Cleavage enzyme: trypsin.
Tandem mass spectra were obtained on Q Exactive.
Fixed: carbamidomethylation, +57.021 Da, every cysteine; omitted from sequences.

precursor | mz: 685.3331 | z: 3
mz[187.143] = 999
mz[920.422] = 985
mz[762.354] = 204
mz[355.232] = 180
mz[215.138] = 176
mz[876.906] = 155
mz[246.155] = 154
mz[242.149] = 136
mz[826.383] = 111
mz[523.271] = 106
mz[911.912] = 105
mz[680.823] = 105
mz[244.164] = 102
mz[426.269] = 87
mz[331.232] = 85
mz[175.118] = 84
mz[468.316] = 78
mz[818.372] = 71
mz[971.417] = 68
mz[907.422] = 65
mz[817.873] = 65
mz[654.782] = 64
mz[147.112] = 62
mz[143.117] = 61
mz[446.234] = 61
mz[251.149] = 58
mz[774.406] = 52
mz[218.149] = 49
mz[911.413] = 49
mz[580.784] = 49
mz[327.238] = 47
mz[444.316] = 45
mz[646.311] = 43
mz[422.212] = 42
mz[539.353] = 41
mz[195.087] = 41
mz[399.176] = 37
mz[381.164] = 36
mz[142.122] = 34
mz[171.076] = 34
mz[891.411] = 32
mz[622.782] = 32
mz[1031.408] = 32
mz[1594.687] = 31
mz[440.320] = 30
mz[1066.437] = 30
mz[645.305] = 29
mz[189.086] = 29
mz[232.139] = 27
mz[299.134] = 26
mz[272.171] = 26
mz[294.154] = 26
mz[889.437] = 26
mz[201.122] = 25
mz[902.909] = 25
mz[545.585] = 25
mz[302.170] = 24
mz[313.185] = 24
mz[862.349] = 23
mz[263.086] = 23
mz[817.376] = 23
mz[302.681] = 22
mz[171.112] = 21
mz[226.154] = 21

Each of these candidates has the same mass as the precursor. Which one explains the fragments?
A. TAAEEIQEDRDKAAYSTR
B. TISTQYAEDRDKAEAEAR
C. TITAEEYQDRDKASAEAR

B
b and y ions matched: 1 for A, 16 for B and 6 for C.

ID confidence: confident, 99%
Annotation: 175.12 y1, 246.16 y2, 446.23 y4, 646.31 y6, 774.41 y7, 889.44 y8, 523.27 y9^2+, 580.78 y10^2+, 645.31 y11^2+, 680.82 y12^2+, 762.35 y13^2+, 826.38 y14^2+, 876.91 y15^2+, 920.42 y16^2+, 215.14 b2, 302.17 b3, 817.38 y14-H2O^2+, 817.87 y14-NH3^2+, 911.41 y16-H2O^2+, 911.91 y16-NH3^2+, 187.14 a2, 171.08 int ST-H2O, 189.09 int ST, 201.12 int IS, 818.37 y14-NH3^2+ M+1